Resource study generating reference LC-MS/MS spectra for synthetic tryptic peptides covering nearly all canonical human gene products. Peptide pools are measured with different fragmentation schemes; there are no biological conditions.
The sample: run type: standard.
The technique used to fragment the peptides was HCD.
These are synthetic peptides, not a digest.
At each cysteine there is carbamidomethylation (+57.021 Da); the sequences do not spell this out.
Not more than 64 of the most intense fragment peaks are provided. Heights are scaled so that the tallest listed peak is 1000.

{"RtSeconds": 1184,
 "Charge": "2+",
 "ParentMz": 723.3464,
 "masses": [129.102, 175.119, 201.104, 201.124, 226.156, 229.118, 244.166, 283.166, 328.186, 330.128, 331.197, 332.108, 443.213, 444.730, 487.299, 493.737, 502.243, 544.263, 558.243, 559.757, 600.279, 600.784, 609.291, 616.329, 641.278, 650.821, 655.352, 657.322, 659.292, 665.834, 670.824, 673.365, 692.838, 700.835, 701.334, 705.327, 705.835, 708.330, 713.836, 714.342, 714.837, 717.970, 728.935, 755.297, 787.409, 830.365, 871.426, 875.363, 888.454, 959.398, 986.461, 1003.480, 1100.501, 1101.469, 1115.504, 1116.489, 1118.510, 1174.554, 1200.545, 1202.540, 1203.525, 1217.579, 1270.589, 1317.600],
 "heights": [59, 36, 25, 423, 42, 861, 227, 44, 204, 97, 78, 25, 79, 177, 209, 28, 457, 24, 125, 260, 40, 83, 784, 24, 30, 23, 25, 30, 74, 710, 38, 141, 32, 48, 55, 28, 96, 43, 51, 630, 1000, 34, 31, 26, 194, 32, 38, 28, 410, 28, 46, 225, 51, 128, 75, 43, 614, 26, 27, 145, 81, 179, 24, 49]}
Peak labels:
129.102: y1-H2O
201.124: a2
226.156: y2-H2O
229.118: b2
244.166: y2
328.186: b3
330.128: int(VDD)
331.197: y3
332.108: int(DDT)
443.213: b4
444.730: y8^2
487.299: y4
493.737: y9-NH3^2
502.243: y9^2
558.243: b5
559.757: y10^2
600.279: y11-H2O^2
600.784: y11-NH3^2
609.291: y11^2
641.278: b6-H2O
655.352: y6-H2O
657.322: y12-NH3^2
659.292: b6
665.834: y12^2
673.365: y6
714.342: precursor-H2O^2
714.837: precursor-NH3^2
787.409: y7
871.426: y8-NH3
888.454: y8
959.398: b9
986.461: y9-NH3
1003.480: y9
1100.501: y10-H2O
1101.469: y10-NH3
1115.504: b10
1118.510: y10
1200.545: y11-NH3
1202.540: b11
1217.579: y11
First choice: DLVDDTNGERSPK, 99%
Mass error: -0.8 ppm
Matched intensity: 91%
Bonds covered: 10 of 12
Neutral mass: 1444.678 Da